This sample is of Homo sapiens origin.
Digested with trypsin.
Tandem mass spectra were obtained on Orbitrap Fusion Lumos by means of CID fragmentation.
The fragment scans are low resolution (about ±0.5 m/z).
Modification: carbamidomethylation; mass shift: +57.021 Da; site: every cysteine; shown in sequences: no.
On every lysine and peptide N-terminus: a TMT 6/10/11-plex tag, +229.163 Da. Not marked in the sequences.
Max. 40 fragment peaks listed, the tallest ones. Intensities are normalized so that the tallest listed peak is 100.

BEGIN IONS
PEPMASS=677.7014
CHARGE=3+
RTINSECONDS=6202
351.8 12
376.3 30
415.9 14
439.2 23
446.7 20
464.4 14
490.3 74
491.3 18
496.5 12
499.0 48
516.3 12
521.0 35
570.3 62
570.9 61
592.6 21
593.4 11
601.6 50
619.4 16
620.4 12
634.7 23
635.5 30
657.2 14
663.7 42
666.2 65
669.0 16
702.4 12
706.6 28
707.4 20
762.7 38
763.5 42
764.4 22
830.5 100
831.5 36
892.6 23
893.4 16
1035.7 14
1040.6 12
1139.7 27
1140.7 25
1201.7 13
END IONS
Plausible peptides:
  SQAWQPLVEGSENK | 0.99
Modified residues: only the fixed ones
Molecular formula: C84[13C]8H145N21[15N]2O28
Monoisotopic mass: 2030.0838 Da
Protein: Supervillin (SVIL, O95425)
Position in protein: 928-941
Observed mass: 2030.082 Da
Peaks accounted for:
- b4++, 351.8
- y1, 376.3
- b5++, 415.9
- y6++, 446.7
- b6++, 464.4
- y2, 490.3
- y2 isotope, 491.3
- y7++, 496.5
- b3, 516.3
- b7++, 521.0
- b8++, 570.3
- y9++, 601.6
- y3, 619.4
- b10++, 663.7
- b4, 702.4
- b12-H2O++, 762.7
- y5, 763.5
- y5 isotope, 764.4
- b5, 830.5
- b5 isotope, 831.5
- y6, 892.6
- y6 isotope, 893.4
- b7, 1040.6
- b8, 1139.7
- y9, 1201.7